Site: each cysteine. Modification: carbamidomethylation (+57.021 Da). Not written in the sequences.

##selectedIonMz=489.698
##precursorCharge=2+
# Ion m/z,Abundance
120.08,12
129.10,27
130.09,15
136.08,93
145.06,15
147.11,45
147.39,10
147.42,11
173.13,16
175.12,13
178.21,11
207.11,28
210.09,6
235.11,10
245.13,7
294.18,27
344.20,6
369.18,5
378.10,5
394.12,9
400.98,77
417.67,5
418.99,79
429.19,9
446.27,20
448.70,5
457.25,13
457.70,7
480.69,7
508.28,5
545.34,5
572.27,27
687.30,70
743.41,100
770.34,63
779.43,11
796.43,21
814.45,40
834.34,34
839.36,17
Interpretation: GSM(ox)DDYFK (near certain, 99%)
Backbone bonds with an ion: 6 of 7; Source protein: PIN2/TERF1-interacting telomerase inhibitor 1-like (LOC113499369, A0A7E5W5Y4); Location: 171-178; Protein's organism: Trichoplusia ni; Neutral mass: 977.381 Da; Order not fixed by the main ion series: G1-S2
Labelled peaks: immonium Y at 136.08; y5 at 687.30; y6-CH4SO at 770.34; y1 at 147.11; y6 at 834.34; y1-H2O at 129.10; y2 at 294.18; y4 at 572.27; b2 at 145.06; y1-NH3 at 130.09; y3 at 457.25; immonium F at 120.08; internal DDY at 394.12; precursor-H2O²⁺ at 480.69; precursor-CH4SO²⁺ at 457.70; internal M(ox)DD at 378.10; y6²⁺ at 417.67

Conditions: The study's record names Spodoptera frugiperda and Trichoplusia ni. Recorded for this sample: strain: High Five; material: cells; extract: tryptic peptides, high pH reversed-phase prefractionated; method: MaxQuant Andromeda peak list, HCD FTMS. Digestion protease: trypsin. Processing: isotope clusters collapsed and converted to charge 1; other peaks left as measured.